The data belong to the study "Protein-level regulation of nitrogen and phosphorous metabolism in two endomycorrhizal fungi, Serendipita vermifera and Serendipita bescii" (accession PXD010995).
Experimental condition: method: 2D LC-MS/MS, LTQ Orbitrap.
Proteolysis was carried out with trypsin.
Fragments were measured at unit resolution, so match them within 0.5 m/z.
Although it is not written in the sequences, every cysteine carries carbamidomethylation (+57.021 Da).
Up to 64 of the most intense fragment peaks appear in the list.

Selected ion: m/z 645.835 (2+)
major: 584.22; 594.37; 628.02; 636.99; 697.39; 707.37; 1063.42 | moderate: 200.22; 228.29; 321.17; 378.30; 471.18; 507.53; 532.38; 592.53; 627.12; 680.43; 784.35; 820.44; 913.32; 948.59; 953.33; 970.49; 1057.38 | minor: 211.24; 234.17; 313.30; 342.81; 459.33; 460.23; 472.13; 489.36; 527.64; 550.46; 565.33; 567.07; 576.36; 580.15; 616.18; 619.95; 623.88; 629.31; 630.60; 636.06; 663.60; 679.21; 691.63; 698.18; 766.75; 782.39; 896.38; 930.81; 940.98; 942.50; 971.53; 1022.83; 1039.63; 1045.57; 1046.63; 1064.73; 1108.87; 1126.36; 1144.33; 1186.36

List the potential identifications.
{"NIDQLISEGSSK": "high, 99%"}

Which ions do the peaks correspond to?
1063.42 -> y10, 594.37 -> y6, 707.37 -> y7, 697.39 -> b6, 584.22 -> b5, 636.99 -> p-H2O(2+), 948.59 -> y9, 378.30 -> y4, 820.44 -> y8, 200.22 -> a2, 970.49 -> b9, 680.43 -> b6-NH3, 507.53 -> y5, 228.29 -> b2, 953.33 -> b9-NH3, 471.18 -> b4, 784.35 -> b7, 913.32 -> b8, 321.17 -> y3, 1057.38 -> b10, 532.38 -> y10(2+), 1045.57 -> y10-H2O, 576.36 -> y6-H2O, 896.38 -> b8-NH3, 942.50 -> a9, 234.17 -> y2, 971.53 -> b9 isotope, 211.24 -> b2-NH3, 472.13 -> b4 isotope, 1039.63 -> b10-H2O

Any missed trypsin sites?
No site was missed.